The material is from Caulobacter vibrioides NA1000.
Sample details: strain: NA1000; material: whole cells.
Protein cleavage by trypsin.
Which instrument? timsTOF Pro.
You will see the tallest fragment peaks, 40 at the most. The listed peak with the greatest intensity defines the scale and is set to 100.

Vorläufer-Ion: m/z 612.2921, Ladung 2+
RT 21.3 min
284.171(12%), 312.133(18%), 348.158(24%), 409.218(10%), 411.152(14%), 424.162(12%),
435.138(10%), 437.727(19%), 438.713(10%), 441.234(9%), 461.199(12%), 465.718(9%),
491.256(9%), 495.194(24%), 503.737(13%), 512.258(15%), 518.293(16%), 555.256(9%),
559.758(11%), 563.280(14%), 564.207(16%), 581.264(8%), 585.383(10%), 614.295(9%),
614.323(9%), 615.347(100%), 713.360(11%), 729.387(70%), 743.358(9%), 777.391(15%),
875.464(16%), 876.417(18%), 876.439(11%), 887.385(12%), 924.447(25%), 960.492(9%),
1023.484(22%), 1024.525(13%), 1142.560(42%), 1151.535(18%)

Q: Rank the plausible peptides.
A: AEFM[+15.9949]NPGQSVK
Est. probability: 99%

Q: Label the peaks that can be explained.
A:
- 348.158: b3
- 438.713: y8++
- 495.194: b4
- 503.737: y9-NH3++
- 512.258: y9++
- 518.293: y5
- 615.347: y6
- 729.387: y7
- 876.417: y8
- 1023.484: y9

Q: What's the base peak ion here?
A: For m/z 615.347, the assignment is y6: the last 6 residues (PGQSVK), charge 1+.

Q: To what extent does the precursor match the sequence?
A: Computed m/z 612.2899, giving +3.6 ppm error.